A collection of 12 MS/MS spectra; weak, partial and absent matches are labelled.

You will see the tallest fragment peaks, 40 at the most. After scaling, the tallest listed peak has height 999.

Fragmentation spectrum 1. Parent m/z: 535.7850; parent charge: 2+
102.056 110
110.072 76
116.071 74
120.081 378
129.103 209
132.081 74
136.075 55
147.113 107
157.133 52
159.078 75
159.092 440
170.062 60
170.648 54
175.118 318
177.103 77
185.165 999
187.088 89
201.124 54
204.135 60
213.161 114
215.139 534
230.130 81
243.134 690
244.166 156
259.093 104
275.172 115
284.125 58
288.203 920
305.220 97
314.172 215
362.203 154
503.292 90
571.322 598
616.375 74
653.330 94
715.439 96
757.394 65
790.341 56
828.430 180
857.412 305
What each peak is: 175.118 y1 +R, 288.203 y2 +I, 571.322 y5 +PAD, 757.394 y6 +W, 828.430 y7 +A, 243.134 b2 +LE, 314.172 b3 +A, 215.139 a2, 284.125 PAD internal, 102.056 imm(E), 159.092 imm(W)
Best candidate: LEAWPADIR
Est. probability: 0.99
Lower-ranked matches: none
Monoisotopic mass: 1069.5556 Da; Mass error: -0.2 ppm; Neutral mass: 1069.555 Da

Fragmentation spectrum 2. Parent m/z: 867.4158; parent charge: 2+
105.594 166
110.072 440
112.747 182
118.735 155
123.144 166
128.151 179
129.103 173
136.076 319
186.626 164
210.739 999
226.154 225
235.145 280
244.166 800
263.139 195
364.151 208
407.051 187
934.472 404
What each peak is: 244.166 y2 +PK, 934.472 y8, 263.139 b2 +VY, 129.103 y1-H2O, 226.154 y2-H2O, 235.145 a2, 364.151 YAE internal, 110.072 imm(H), 136.076 imm(Y)
Best candidate: VYAEAEHPHEAQQPK
Est. probability: 0.60
Lower-ranked matches: none
Neutral mass: 1732.817 Da

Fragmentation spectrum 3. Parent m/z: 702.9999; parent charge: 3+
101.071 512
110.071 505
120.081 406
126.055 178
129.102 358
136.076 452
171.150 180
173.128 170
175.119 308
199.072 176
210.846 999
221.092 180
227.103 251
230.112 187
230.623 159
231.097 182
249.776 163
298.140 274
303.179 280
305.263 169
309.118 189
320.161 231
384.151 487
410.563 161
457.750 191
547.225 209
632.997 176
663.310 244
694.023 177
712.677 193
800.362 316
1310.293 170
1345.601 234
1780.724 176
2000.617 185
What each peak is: 175.119 y1 +R, 303.179 y2 +Q, 800.362 y7, 1345.601 y12, 663.310 b6, 199.072 b2-NH3, 384.151 b4-NH3, 101.071 a1, 221.092 GY internal, 227.103 PE internal, 298.140 PEA internal, 320.161 GYV internal, 110.071 imm(H), 120.081 imm(F), 136.076 imm(Y)
Best candidate: QSQGYVVPEAFTHGSSEQR
Est. probability: 0.90
Lower-ranked matches: none
Monoisotopic mass: 2105.9766 Da; Mass error: +0.6 ppm; Neutral mass: 2105.978 Da

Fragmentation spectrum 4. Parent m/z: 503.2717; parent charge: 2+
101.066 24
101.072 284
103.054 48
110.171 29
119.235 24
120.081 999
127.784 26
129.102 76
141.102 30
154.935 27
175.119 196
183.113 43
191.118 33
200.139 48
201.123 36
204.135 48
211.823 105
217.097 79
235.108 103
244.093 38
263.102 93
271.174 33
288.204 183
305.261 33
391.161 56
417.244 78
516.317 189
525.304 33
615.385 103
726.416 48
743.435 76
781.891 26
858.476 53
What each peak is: 175.119 y1 +R, 288.204 y2 +L, 417.244 y3 +E, 516.317 y4 +V, 615.385 y5 +V, 743.435 y6 +Q, 858.476 y7 +D, 263.102 b2 +FD, 391.161 b3 +Q, 271.174 y2-NH3, 726.416 y6-NH3, 235.108 a2, 244.093 DQ internal, 101.072 imm(Q), 120.081 imm(F)
Best candidate: FDQVVELR
Est. probability: 0.99
Lower-ranked matches: none
Monoisotopic mass: 1004.5291 Da; Mass error: -0.2 ppm; Neutral mass: 1004.529 Da

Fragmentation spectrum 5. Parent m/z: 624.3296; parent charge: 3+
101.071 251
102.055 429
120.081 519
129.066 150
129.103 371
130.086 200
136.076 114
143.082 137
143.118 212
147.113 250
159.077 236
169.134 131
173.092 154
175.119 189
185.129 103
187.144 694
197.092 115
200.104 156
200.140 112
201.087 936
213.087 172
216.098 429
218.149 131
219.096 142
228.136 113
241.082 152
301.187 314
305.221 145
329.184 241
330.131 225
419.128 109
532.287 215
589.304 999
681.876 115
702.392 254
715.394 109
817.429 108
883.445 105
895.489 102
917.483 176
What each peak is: 175.119 y1 +R, 532.287 y5, 589.304 y6 +G, 702.392 y7 +L, 917.483 y10 +GSA, 159.077 b2 +TG, 216.098 b3 +G, 329.184 b4 +I, 301.187 a4, 200.104 GAA internal, 228.136 GGI internal
Best candidate: TGGIVGAAAGGAAGSALGGNVSR
Est. probability: 0.90
Lower-ranked matches: none
Monoisotopic mass: 1869.9657 Da; Mass error: +0.7 ppm; Neutral mass: 1869.967 Da

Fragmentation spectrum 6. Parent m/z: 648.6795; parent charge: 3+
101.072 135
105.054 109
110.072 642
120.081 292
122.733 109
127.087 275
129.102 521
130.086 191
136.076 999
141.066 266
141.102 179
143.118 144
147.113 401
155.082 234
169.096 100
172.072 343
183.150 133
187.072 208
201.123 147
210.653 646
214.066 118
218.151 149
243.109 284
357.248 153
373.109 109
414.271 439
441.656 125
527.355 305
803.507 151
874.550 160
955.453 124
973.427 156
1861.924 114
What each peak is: 147.113 y1 +K, 357.248 y3 +PL, 414.271 y4 +G, 527.355 y5 +L, 803.507 y7 +YL, 874.550 y8 +A, 187.072 b2 +AD, 973.427 b10, 129.102 y1-H2O, 130.086 y1-NH3, 127.087 GP-CO internal, 141.102 PA-CO internal, 155.082 GP internal, 169.096 PA internal, 201.123 LS internal, 110.072 imm(H), 136.076 imm(Y)
Best candidate: ADLSAHYASGPAYLLGPLK
Est. probability: 0.90
Lower-ranked matches: none
Monoisotopic mass: 1943.0153 Da; Mass error: +0.7 ppm; Neutral mass: 1943.017 Da

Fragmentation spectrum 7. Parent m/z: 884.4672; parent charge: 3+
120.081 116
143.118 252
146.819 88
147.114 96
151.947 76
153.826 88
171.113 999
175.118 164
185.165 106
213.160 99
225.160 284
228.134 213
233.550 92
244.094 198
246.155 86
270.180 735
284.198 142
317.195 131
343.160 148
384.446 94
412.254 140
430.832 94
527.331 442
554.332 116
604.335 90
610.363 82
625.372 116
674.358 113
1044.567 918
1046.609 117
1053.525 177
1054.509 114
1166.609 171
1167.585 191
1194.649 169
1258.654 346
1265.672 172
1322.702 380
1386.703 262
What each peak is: 147.114 y1 +K, 604.335 y6, 1044.567 y10, 1258.654 y12 +DV, 1386.703 y13 +Q, 171.113 b2 +IG, 1053.525 b12, 1166.609 b13 +L, 1265.672 b14 +V, 143.118 a2, 185.165 LV-CO internal, 213.160 LV internal, 228.134 VQ internal, 244.094 QD internal, 284.198 ALV internal, 343.160 VQD internal, 412.254 ALVQ internal, 554.332 PPFVI internal, 625.372 PPFVIA internal, 120.081 imm(F)
Best candidate: IGAHAM[Oxidation]LGGASALVQDVPPFVIAASDK
Est. probability: 0.90
Lower-ranked matches: none
Monoisotopic mass: 2650.3789 Da; Mass error: +0.3 ppm; Neutral mass: 2650.380 Da

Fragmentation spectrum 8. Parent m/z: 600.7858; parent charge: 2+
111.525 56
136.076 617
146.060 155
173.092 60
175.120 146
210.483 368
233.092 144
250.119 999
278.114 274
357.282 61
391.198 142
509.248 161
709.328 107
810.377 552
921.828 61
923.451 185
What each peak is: 175.120 y1 +R, 509.248 y4 +GYN, 709.328 y6 +AE, 810.377 y7 +T, 278.114 b2 +NY, 391.198 b3 +I, 250.119 a2, 173.092 TA internal, 136.076 imm(Y)
Best candidate: NYITAEGYNR
Est. probability: 0.99
Lower-ranked matches: none
Monoisotopic mass: 1199.5571 Da; Mass error: -0.0 ppm; Neutral mass: 1199.557 Da

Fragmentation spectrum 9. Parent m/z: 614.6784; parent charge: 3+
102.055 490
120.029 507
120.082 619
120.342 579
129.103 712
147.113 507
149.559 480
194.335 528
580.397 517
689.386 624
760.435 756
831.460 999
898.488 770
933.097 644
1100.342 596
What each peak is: 147.113 y1 +K, 689.386 y7, 831.460 y9 +AA, 898.488 b8, 129.103 y1-H2O, 102.055 imm(E)
Best candidate: [Acetyl]-TKAELIEAIAAGVDGLTK
Est. probability: 0.85
Lower-ranked matches: none
Monoisotopic mass: 1841.0146 Da; Mass error: -0.7 ppm; Neutral mass: 1841.013 Da

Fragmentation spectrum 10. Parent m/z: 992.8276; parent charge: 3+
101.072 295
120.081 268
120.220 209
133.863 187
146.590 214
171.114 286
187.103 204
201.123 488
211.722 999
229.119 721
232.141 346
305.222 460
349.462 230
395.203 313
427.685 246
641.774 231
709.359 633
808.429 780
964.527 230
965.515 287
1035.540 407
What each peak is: 232.141 y2 +GR, 395.203 y3 +Y, 709.359 y6 +TNV, 808.429 y7 +V, 964.527 y9 +GV, 1035.540 y10 +A, 229.119 b2 +DL, 201.123 a2, 101.072 imm(Q)
Best candidate: DLLDSQQAQNLSDALQNSAGVVTNVYGR
Est. probability: 0.90
Lower-ranked matches: none
Monoisotopic mass: 2975.4585 Da; Mass error: +0.8 ppm; Neutral mass: 2975.461 Da

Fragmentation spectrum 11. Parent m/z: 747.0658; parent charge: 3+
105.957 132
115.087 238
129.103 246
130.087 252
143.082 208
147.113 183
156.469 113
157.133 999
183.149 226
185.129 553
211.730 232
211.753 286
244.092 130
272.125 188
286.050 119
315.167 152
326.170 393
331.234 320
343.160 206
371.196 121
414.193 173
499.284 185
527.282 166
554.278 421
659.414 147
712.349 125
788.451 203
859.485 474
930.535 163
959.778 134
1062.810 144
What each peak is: 147.113 y1 +K, 331.234 y3 +AL, 659.414 y7, 788.451 y8 +E, 859.485 y9 +A, 930.535 y10 +A, 185.129 b2 +AI, 371.196 b4 +AD, 527.282 b6 +GV, 129.103 y1-H2O, 130.087 y1-NH3, 157.133 a2, 499.284 a6, 115.087 AA-CO internal, 143.082 AA internal, 244.092 ADG internal, 272.125 DGV internal, 326.170 PLD internal, 343.160 ADGV internal, 554.278 PLDLD internal
Best candidate: AIADGVPLDLDSAAAAEASAVALK
Est. probability: 0.90
Lower-ranked matches: none
Monoisotopic mass: 2238.1743 Da; Mass error: +0.5 ppm; Neutral mass: 2238.176 Da

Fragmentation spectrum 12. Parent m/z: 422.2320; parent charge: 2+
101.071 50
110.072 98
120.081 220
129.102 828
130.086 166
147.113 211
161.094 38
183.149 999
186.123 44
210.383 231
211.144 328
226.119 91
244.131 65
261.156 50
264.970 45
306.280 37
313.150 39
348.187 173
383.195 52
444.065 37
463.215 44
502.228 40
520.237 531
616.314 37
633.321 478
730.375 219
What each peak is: 147.113 y1 +K, 261.156 y2 +N, 348.187 y3 +S, 463.215 y4 +D, 520.237 y5 +G, 633.321 y6 +L, 730.375 y7 +P, 211.144 b2 +LP, 129.102 y1-H2O, 130.086 y1-NH3, 244.131 y2-NH3, 502.228 y5-H2O, 183.149 a2, 383.195 PLGD internal
Best candidate: LPLGDSNK
Est. probability: 0.99
Lower-ranked matches: none
Monoisotopic mass: 842.4498 Da; Mass error: -0.4 ppm; Neutral mass: 842.449 Da

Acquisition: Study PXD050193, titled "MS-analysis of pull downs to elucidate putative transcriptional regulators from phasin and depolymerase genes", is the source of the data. Biological source: Cupriavidus necator H16. Promoter pull-down assays with crude protein extracts of a Ralstonia eutropha (Cupriavidus necator) H16-derived PHA copolymer-producing strain were used to find putative transcriptional regulators of the phasin gene phaP1 and the depolymerase genes phaZ3 and phaZ5. Extracts came from the growth phase (24 h, basal PHA) and the PHA-accumulation phase (72 h) on canola oil. Biotinylated promoter DNA on streptavidin magnetic beads pulled down proteins from French-press lysates. Eluates were separated by SDS-PAGE, then in-gel reduced, alkylated and trypsin-digested, and desalted on C18 StageTips. Analysis used a 50 cm C18 nanoLC column on a Q Exactive HF, DDA top10 HCD. Enzyme: trypsin. The mass spectrometer was Q Exactive HF. Note that fragments of known charge are reported as if singly charged.